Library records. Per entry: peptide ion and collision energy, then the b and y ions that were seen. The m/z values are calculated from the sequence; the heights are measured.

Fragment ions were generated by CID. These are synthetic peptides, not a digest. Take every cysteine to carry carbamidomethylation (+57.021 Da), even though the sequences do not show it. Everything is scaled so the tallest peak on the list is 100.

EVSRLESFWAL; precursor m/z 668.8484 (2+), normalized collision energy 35
[603.3011:100] [b(10)^2] [567.7825:24] [b(9)^2] [948.4785:24] [b(8)] [1134.5579:19] [b(9)]
[389.2183:12] [y(3)] [536.2867:12] [y(4)] [714.3781:12] [b(6)] [623.3188:11] [y(5)]
[554.7929:6] [y(9)^2] [585.3355:6] [b(5)] [604.3271:6] [y(10)^2] [801.4101:5] [b(7)]
[203.1390:4] [y(2)] [1108.5786:4] [y(9)] [1205.5950:3] [b(10)] [752.3614:2] [y(6)]
[316.1503:1] [b(3)] [472.2514:1] [b(4)] [865.4454:1] [y(7)]

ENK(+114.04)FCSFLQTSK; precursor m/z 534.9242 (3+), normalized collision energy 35
[576.3351:100] [y(5)] [810.4356:52] [y(7)] [463.2511:50] [y(4)] [723.4036:48] [y(6)]
[485.7368:35] [y(8)^2] [514.2188:25] [b(7)^2] [362.2054:24] [y(6)^2] [405.7214:24] [y(7)^2]
[680.3399:16] [y(10)^2] [559.2710:15] [y(9)^2] [317.1532:14] [b(4)^2] [335.1925:14] [y(3)]
[486.2307:13] [b(3)] [397.1685:12] [b(5)^2] [440.6845:11] [b(6)^2] [570.7607:11] [b(8)^2]
[685.3139:8] [b(10)^2] [234.1448:7] [y(2)] [633.2991:7] [b(4)] [737.3614:7] [y(11)^2]
[288.6712:6] [y(5)^2] [728.8299:6] [b(11)^2] [634.7900:5] [b(9)^2] [793.3298:5] [b(5)]
[244.0928:4] [b(2)] [880.3618:3] [b(6)] [970.4662:3] [y(8)] [232.1292:1] [y(4)^2]

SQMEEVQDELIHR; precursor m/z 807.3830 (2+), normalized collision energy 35
[910.4741:100] [y(7)] [1009.5425:76] [y(8)] [699.8377:70] [y(11)^2] [667.3886:56] [y(5)]
[1138.5851:56] [y(9)] [782.4155:54] [y(6)] [1267.6277:36] [y(10)] [312.1779:35] [y(2)]
[425.2619:30] [y(3)] [1398.6682:30] [y(11)] [538.3460:29] [y(4)] [1439.6471:26] [b(12)]
[704.2920:18] [b(6)] [947.3775:16] [b(8)] [1189.5042:15] [b(10)] [1302.5883:15] [b(11)]
[605.2236:14] [b(5)] [634.3175:13] [y(10)^2] [832.3505:9] [b(7)] [1076.4200:9] [b(9)]
[476.1810:7] [b(4)] [569.7962:7] [y(9)^2] [763.8670:7] [y(12)^2] [347.1384:5] [b(3)]
[720.3272:3] [b(12)^2] [455.7407:2] [y(7)^2] [505.2749:2] [y(8)^2]

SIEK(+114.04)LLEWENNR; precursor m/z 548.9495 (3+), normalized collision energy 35
[722.8626:100] [y(10)^2] [718.3267:13] [y(5)] [532.2474:11] [y(4)] [359.6670:10] [y(5)^2]
[403.2048:10] [y(3)] [464.2609:9] [b(7)^2] [201.1234:7] [b(2)] [480.7303:7] [y(7)^2]
[658.3413:7] [y(9)^2] [685.3879:6] [b(5)] [798.4720:6] [b(6)] [424.1883:5] [y(6)^2]
[537.2723:5] [y(8)^2] [847.3693:5] [y(6)] [927.5146:5] [b(7)] [621.8219:3] [b(9)^2]
[289.1619:2] [y(2)] [330.1660:2] [b(3)] [399.7396:2] [b(6)^2] [572.3038:2] [b(4)]
[678.8433:2] [b(10)^2]

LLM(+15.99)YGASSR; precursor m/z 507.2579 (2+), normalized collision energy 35
[787.3403:100] [y(7)] [640.3049:95] [y(6)] [394.1738:74] [y(7)^2] [477.2416:47] [y(5)]
[374.2108:38] [b(3)] [450.7158:21] [y(8)^2] [227.1754:20] [b(2)] [349.1830:19] [y(3)]
[420.2201:13] [y(4)] [537.2741:13] [b(4)] [665.3327:9] [b(6)] [594.2956:7] [b(5)]
[262.1510:5] [y(2)] [752.3647:4] [b(7)] [900.4244:2] [y(8)] [175.1190:1] [y(1)]

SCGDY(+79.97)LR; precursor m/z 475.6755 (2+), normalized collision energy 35
[703.2811:100] [y(5)] [248.0699:25] [b(2)] [432.1595:16] [y(6)^2] [531.2327:8] [y(3)]
[646.2596:7] [y(4)] [420.1183:4] [b(4)] [288.2030:3] [y(2)] [305.0914:2] [b(3)]
[175.1190:1] [y(1)]

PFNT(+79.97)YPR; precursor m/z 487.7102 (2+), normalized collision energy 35
[439.1838:100] [y(6)^2] [435.2350:73] [y(3)] [245.1284:36] [b(2)] [272.1717:32] [y(2)]
[359.1714:30] [b(3)] [730.2920:21] [y(5)] [175.1190:10] [y(1)] [540.1854:8] [b(4)]
[877.3604:8] [y(6)] [365.6496:5] [y(5)^2] [616.2491:4] [y(4)] [703.2487:4] [b(5)]
[800.3015:4] [b(6)] [308.6282:2] [y(4)^2]

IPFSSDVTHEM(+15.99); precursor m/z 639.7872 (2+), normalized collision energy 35
[583.2451:100] [y(10)^2] [921.3618:24] [y(8)] [1068.4303:19] [y(9)] [557.2642:12] [b(10)^2]
[834.3298:12] [y(7)] [533.2025:8] [y(4)] [534.7188:8] [y(9)^2] [747.2978:6] [y(6)]
[432.1548:5] [y(3)] [632.2708:4] [y(5)] [211.1441:3] [b(2)] [358.2125:3] [b(3)]
[984.4785:3] [b(9)] [1165.4830:3] [y(10)] [295.0958:2] [y(2)] [445.2445:2] [b(4)]
[492.7429:2] [b(9)^2] [647.3035:2] [b(6)] [746.3719:2] [b(7)] [1113.5211:1] [b(10)]

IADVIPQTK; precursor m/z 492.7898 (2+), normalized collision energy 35
[473.2718:100] [y(4)] [800.4512:88] [y(7)] [586.3559:52] [y(5)] [512.3079:43] [b(5)]
[399.2238:37] [b(4)] [185.1284:20] [b(2)] [300.1554:18] [b(3)] [685.4243:18] [y(6)]
[871.4883:11] [y(8)] [400.7292:9] [y(7)^2] [838.4669:3] [b(8)] [248.1605:1] [y(2)]
[436.2478:1] [y(8)^2] [737.4192:1] [b(7)]

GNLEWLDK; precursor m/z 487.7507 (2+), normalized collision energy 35
[690.3457:100] [y(5)] [561.3031:92] [y(4)] [803.4298:67] [y(6)] [262.1397:27] [y(2)]
[172.0717:25] [b(2)] [285.1557:24] [b(3)] [375.2238:21] [y(3)] [402.2185:18] [y(6)^2]
[713.3617:18] [b(6)] [414.1983:17] [b(4)] [828.3887:11] [b(7)] [459.2400:10] [y(7)^2]
[600.2776:9] [b(5)] [147.1128:4] [y(1)]

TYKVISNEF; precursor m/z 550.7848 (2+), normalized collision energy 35
[605.3657:100] [b(5)] [496.2038:72] [y(4)] [468.2453:59] [b(8)^2] [935.4833:58] [b(8)]
[836.4512:33] [y(7)] [492.2816:18] [b(4)] [708.3563:18] [y(6)] [806.4407:14] [b(7)]
[166.0863:13] [y(1)] [265.1183:13] [b(2)] [692.3978:12] [b(6)] [609.2878:11] [y(5)]
[393.2133:10] [b(3)] [295.1288:9] [y(2)] [409.1718:7] [y(3)] [418.7292:3] [y(7)^2]
[403.7240:2] [b(7)^2] [500.2609:1] [y(8)^2]

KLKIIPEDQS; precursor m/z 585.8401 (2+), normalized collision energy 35
[575.2308:100] [y(5)] [596.4494:60] [b(5)] [533.3188:53] [b(9)^2] [937.5717:29] [b(8)]
[483.3653:16] [b(4)] [688.3148:16] [y(6)] [469.2895:13] [b(8)^2] [465.2505:10] [y(8)^2]
[234.1084:7] [y(2)] [478.1780:7] [y(4)] [822.5447:7] [b(7)] [370.2813:6] [b(3)]
[1042.5779:6] [y(9)] [242.1863:4] [b(2)] [349.1354:3] [y(3)] [693.5021:3] [b(6)]
[929.4938:3] [y(8)] [801.3989:2] [y(7)] [411.7760:1] [b(7)^2] [521.7926:1] [y(9)^2]

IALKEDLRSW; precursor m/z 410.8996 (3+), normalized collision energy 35
[523.7851:100] [y(8)^2] [559.3036:59] [y(9)^2] [185.1284:7] [b(2)] [467.2431:3] [y(7)^2]
[513.8007:3] [b(9)^2] [561.3143:3] [y(4)] [805.3839:3] [y(6)] [205.0972:2] [y(1)]
[392.2342:2] [b(7)^2] [448.2303:2] [y(3)] [470.2847:2] [b(8)^2]